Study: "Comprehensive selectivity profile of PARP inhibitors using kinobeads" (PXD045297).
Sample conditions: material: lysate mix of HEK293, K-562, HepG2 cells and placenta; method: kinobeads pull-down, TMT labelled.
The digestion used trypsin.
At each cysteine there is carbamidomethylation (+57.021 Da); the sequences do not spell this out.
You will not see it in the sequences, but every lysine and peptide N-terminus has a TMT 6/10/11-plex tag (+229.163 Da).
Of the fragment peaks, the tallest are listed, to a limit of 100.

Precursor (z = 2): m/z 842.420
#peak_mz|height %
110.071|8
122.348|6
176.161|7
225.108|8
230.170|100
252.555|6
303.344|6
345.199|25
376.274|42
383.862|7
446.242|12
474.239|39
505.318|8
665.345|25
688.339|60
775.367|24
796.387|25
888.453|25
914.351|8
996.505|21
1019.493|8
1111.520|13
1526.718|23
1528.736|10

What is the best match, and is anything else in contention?
DEVDSLMCEK
Confidence: firm
Close rivals: none in contention

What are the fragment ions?
- 230.170: intact tag
- 345.199: b1
- 376.274: y1
- 446.242: a2
- 474.239: b2
- 505.318: y2
- 665.345: y3
- 688.339: b4
- 775.367: b5
- 796.387: y4
- 888.453: b6
- 996.505: y6
- 1019.493: b7
- 1111.520: y7

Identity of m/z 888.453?
The peak at m/z 888.453 is b6: the first 6 residues (DEVDSL), charge 1+.

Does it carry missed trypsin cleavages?
No missed sites.

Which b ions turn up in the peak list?
b1, b2, b4, b5, b6 and b7.

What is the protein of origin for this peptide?
Serine/threonine-protein kinase N2 (PKN2, Q16513), residues 697 to 706.